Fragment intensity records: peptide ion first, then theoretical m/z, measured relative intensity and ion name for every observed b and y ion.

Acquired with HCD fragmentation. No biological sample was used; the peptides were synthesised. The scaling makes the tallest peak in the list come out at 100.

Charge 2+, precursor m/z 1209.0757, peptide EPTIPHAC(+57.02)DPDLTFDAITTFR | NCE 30
• 175.119   2 (y_1)
• 328.150   3 (b_3)
• 423.235   3 (y_3)
• 441.234   2 (b_4)
• 524.283   2 (y_4)
• 675.346   2 (b_6)
• 708.404   17 (y_6)
• 823.431   2 (y_7)
• 940.436   10 (y_16 2+)
• 988.962   100 (y_17 2+)
• 1021.441   5 (b_9)
• 1045.504   5 (y_18 2+)
• 1071.547   6 (y_9)
• 1096.028   3 (y_19 2+)
• 1144.554   8 (y_20 2+)
• 1184.631   12 (y_10)
• 1396.711   41 (y_12)
• 1511.738   5 (y_13)
• 1671.768   8 (y_14)
• 1742.805   8 (y_15)
• 1976.917   3 (y_17)

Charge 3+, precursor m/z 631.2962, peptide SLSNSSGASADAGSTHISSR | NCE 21
• 201.123   35 (b_2)
• 288.155   9 (b_3)
• 349.183   1 (y_3)
• 402.198   4 (b_4)
• 458.236   4 (y_9 2+)
• 489.230   9 (b_5)
• 515.749   3 (y_10 2+)
• 551.268   5 (y_11 2+)
• 576.262   3 (b_6)
• 594.784   17 (y_12 2+)
• 599.326   2 (y_5)
• 630.302   9 (y_13 2+)
• 658.813   45 (y_14 2+)
• 702.329   42 (y_15 2+)
• 745.845   35 (y_16 2+)
• 802.867   24 (y_17 2+)
• 844.427   3 (y_8)
• 846.383   100 (y_18 2+)

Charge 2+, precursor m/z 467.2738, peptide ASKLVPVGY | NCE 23
• 159.076   3 (b_2)
• 182.081   46 (y_1)
• 239.103   100 (y_2)
• 250.166   1 (b_5 2+)
• 287.171   4 (b_3)
• 298.692   14 (b_6 2+)
• 338.171   4 (y_3)
• 348.226   2 (b_7 2+)
• 376.737   6 (b_8 2+)
• 400.255   12 (b_4)
• 431.755   1 (y_8 2+)
• 435.224   75 (y_4)
• 499.324   52 (b_5)
• 534.292   7 (y_5)
• 596.377   5 (b_6)
• 647.376   1 (y_6)
• 695.445   36 (b_7)
• 752.466   16 (b_8)
• 775.471   3 (y_7)
• 862.503   2 (y_8)

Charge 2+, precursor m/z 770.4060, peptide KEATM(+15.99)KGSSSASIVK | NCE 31
• 147.113   33 (y_1)
• 246.181   100 (y_2)
• 446.297   23 (y_4)
• 591.277   37 (b_12 2+)
• 641.837   49 (y_13 2+)
• 647.819   61 (b_13 2+)
• 697.353   59 (b_14 2+)
• 705.360   33 (b_6)
• 706.359   63 (y_14 2+)
• 762.381   26 (b_7)
• 835.452   68 (y_9)
• 963.547   42 (y_10)
• 1294.631   33 (b_13)

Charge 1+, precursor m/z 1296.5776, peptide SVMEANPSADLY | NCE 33
• 182.081   2 (y_1)
• 187.108   7 (b_2)
• 295.165   3 (y_2)
• 318.148   10 (b_3)
• 447.191   16 (b_4)
• 481.229   2 (y_4)
• 518.228   16 (b_5)
• 568.261   1 (y_5)
• 632.271   11 (b_6)
• 665.314   100 (y_6)
• 729.324   3 (b_7)
• 779.357   6 (y_7)
• 887.393   2 (b_9)
• 1002.420   2 (b_10)
• 1115.504   1 (b_11)

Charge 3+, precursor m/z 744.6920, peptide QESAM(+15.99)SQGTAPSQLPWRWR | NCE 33
• 175.119   9 (y_1)
• 258.108   12 (b_2)
• 345.140   4 (b_3)
• 361.198   2 (y_2)
• 400.719   11 (y_5 2+)
• 416.178   1 (b_4)
• 457.261   2 (y_6 2+)
• 521.291   1 (y_7 2+)
• 563.213   1 (b_5)
• 564.807   2 (y_8 2+)
• 613.333   31 (y_9 2+)
• 648.852   21 (y_10 2+)
• 699.375   17 (y_11 2+)
• 727.886   94 (y_12 2+)
• 791.916   37 (y_13 2+)
• 800.431   6 (y_5)
• 835.432   100 (y_14 2+)
• 908.949   21 (y_15 2+)
• 944.468   11 (y_16 2+)
• 987.984   28 (y_17 2+)
• 1052.505   5 (y_18 2+)
• 1225.659   2 (y_9)

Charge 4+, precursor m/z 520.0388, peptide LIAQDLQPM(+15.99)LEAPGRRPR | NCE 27
• 175.119   1 (y_1)
• 227.175   19 (b_2)
• 270.500   1 (y_7 3+)
• 272.172   1 (y_2)
• 298.213   3 (b_3)
• 313.514   1 (y_8 3+)
• 351.209   1 (y_9 3+)
• 369.728   1 (y_6 2+)
• 400.221   2 (y_10 3+)
• 405.246   6 (y_7 2+)
• 426.271   2 (b_4)
• 428.273   1 (y_3)
• 432.572   63 (y_11 3+)
• 469.768   6 (y_8 2+)
• 475.258   1 (y_12 3+)
• 512.952   1 (y_13 3+)
• 526.310   13 (y_9 2+)
• 541.298   15 (b_5)
• 551.295   3 (y_14 3+)
• 593.981   5 (y_15 3+)
• 599.827   5 (y_10 2+)
• 617.660   47 (y_16 3+)
• 648.354   100 (y_11 2+)
• 654.382   6 (b_6)
• 655.355   4 (y_17 3+)
• 712.383   10 (y_12 2+)
• 768.925   5 (y_13 2+)
• 782.441   3 (b_7)
• 826.438   17 (y_14 2+)
• 890.468   1 (y_15 2+)
• 925.986   1 (y_16 2+)
• 1026.529   1 (b_9)
• 1339.693   1 (b_12)

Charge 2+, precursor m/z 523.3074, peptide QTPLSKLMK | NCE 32
• 147.113   23 (y_1)
• 230.114   23 (b_2)
• 278.153   11 (y_2)
• 391.237   8 (y_3)
• 408.754   63 (y_7 2+)
• 450.255   3 (b_8 2+)
• 459.278   5 (y_8 2+)
• 519.332   6 (y_4)
• 606.364   26 (y_5)
• 719.448   12 (y_6)
• 816.501   100 (y_7)
• 899.502   2 (b_8)

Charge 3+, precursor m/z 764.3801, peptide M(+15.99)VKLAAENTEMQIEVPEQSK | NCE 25
• 147.113   6 (y_1)
• 234.145   4 (y_2)
• 294.653   3 (y_5 2+)
• 362.203   4 (y_3)
• 375.206   2 (b_3)
• 465.251   49 (y_8 2+)
• 487.752   9 (b_9 2+)
• 488.290   3 (b_4)
• 552.274   25 (b_10 2+)
• 559.327   5 (b_5)
• 588.299   100 (y_5)
• 594.800   6 (y_10 2+)
• 617.794   14 (b_11 2+)
• 630.364   6 (b_6)
• 681.823   25 (b_12 2+)
• 687.367   28 (y_6)
• 738.365   25 (b_13 2+)
• 759.407   4 (b_7)
• 802.887   15 (b_14 2+)
• 816.410   65 (y_7)
• 852.421   7 (b_15 2+)
• 873.450   8 (b_8)
• 929.494   39 (y_8)
• 974.498   6 (b_9)
• 1057.552   15 (y_9)
• 1103.540   20 (b_10)
• 1188.593   10 (y_10)
• 1234.581   8 (b_11)
• 1317.635   3 (y_11)
• 1362.639   10 (b_12)

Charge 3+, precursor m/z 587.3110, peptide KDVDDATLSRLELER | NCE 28
• 175.119   8 (y_1)
• 244.129   5 (b_2)
• 458.225   4 (b_4)
• 508.298   4 (y_8 2+)
• 573.251   3 (b_5)
• 594.341   21 (y_10 2+)
• 651.854   19 (y_11 2+)
• 709.368   27 (y_12 2+)
• 758.902   48 (y_13 2+)
• 793.407   6 (b_14 2+)
• 816.415   100 (y_14 2+)

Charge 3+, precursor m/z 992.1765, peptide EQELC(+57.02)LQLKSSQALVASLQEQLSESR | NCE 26
• 175.119   14 (y_1)
• 258.108   9 (b_2)
• 391.194   14 (y_3)
• 478.226   37 (y_4)
• 591.310   14 (y_5)
• 719.368   14 (y_6)
• 758.377   50 (b_13 2+)
• 814.919   55 (b_14 2+)
• 848.411   44 (y_7)
• 864.453   49 (b_15 2+)
• 899.972   18 (b_16 2+)
• 943.488   15 (b_17 2+)
• 976.469   100 (y_8)
• 1089.553   44 (y_9)
• 1101.590   12 (y_20 2+)
• 1176.585   79 (y_10)
• 1247.623   92 (y_11)
• 1346.691   21 (y_12)

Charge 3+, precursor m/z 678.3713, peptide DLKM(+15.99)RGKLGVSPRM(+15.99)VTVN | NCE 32
• 133.061   100 (y_1)
• 229.118   10 (b_2)
• 232.129   19 (y_2)
• 479.779   21 (b_8 2+)
• 508.289   9 (b_9 2+)
• 557.824   17 (b_10 2+)
• 579.281   6 (y_5)
• 601.340   43 (b_11 2+)
• 832.435   14 (y_7)
• 850.969   15 (b_15 2+)
• 901.492   27 (b_16 2+)
• 951.027   29 (b_17 2+)
• 1075.556   11 (y_10)

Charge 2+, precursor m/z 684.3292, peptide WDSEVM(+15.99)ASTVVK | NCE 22
• 147.113   24 (y_1)
• 246.181   18 (y_2)
• 302.114   70 (b_2)
• 345.250   6 (y_3)
• 389.146   17 (b_3)
• 446.297   12 (y_4)
• 518.188   20 (b_4)
• 533.329   20 (y_5)
• 533.776   18 (y_10 2+)
• 604.366   31 (y_6)
• 617.257   21 (b_5)
• 751.402   75 (y_7)
• 764.292   8 (b_6)
• 835.329   6 (b_7)
• 850.470   52 (y_8)
• 922.361   3 (b_8)
• 979.513   24 (y_9)
• 1066.545   100 (y_10)
• 1122.477   3 (b_10)
• 1181.572   33 (y_11)
• 1221.546   9 (b_11)

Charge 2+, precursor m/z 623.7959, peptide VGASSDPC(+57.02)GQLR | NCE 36
• 157.097   18 (b_2)
• 175.119   5 (y_1)
• 228.134   6 (b_3)
• 288.203   2 (y_2)
• 315.166   2 (b_4)
• 365.687   15 (y_6 2+)
• 402.198   1 (b_5)
• 416.262   1 (y_3)
• 423.200   1 (y_7 2+)
• 473.283   6 (y_4)
• 510.232   1 (y_9 2+)
• 517.225   1 (b_6)
• 574.262   1 (y_11 2+)
• 633.314   6 (y_5)
• 730.366   100 (y_6)
• 845.393   7 (y_7)
• 932.425   8 (y_8)
• 1019.457   10 (y_9)
• 1090.495   3 (y_10)
• 1147.516   7 (y_11)